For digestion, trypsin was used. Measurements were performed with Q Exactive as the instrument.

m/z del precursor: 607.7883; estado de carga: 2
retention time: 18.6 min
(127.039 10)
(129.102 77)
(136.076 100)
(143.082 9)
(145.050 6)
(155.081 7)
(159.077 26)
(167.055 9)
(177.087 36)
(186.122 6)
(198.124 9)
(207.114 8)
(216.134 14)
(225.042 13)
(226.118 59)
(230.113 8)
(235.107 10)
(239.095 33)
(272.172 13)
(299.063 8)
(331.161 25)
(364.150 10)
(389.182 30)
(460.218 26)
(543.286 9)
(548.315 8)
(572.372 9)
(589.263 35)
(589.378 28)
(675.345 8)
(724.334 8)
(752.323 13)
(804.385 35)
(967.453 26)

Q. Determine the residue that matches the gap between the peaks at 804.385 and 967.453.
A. Observed 163.068, residue mass 163.063, matched to tyrosine (Y).

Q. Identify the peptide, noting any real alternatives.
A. SKPQYAEYAAS, near certain

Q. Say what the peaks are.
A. 177.087 -> y2 | 216.134 -> b2 | 675.345 -> b6 | 804.385 -> b7 | 967.453 -> b8 | 159.077 -> y2-H2O | 230.113 -> y3-H2O | 198.124 -> b2-H2O | 364.150 -> internal-YAE | 389.182 -> internal-PQY | 460.218 -> internal-PQYA | 589.263 -> internal-PQYAE | 752.323 -> internal-PQYAEY | 136.076 -> imm. Y